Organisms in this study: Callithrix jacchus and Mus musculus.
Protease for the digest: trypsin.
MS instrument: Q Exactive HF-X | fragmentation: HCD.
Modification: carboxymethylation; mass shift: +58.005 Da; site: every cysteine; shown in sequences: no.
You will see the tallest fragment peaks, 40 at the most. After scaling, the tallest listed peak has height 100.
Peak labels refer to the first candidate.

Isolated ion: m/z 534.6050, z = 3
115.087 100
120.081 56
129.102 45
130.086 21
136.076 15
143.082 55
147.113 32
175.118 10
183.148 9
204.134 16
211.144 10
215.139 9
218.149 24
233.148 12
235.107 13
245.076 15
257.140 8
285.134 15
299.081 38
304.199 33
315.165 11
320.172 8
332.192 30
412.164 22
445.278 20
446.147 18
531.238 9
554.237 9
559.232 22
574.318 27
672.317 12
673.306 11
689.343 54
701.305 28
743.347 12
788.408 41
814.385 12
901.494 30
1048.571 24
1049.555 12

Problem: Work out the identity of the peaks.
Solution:
115.087 → a2
120.081 → F immonium
129.102 → y1-H2O
130.086 → y1-NH3
143.082 → b2
147.113 → y1
218.149 → y2
245.076 → internal DE
257.140 → internal HF-CO
285.134 → internal HF
299.081 → internal CH
315.165 → y3-NH3
332.192 → y3
412.164 → internal LCH
445.278 → y4
446.147 → internal CHF
554.237 → b5
559.232 → internal LCHF
574.318 → y5
672.317 → y6-NH3
673.306 → a6
689.343 → y6
701.305 → b6
788.408 → y7
814.385 → b7
901.494 → y8
1048.571 → y9

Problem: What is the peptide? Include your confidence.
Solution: AALCHFIVDELNAK (prob. 99%)

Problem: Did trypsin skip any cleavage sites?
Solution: The peptide contains none.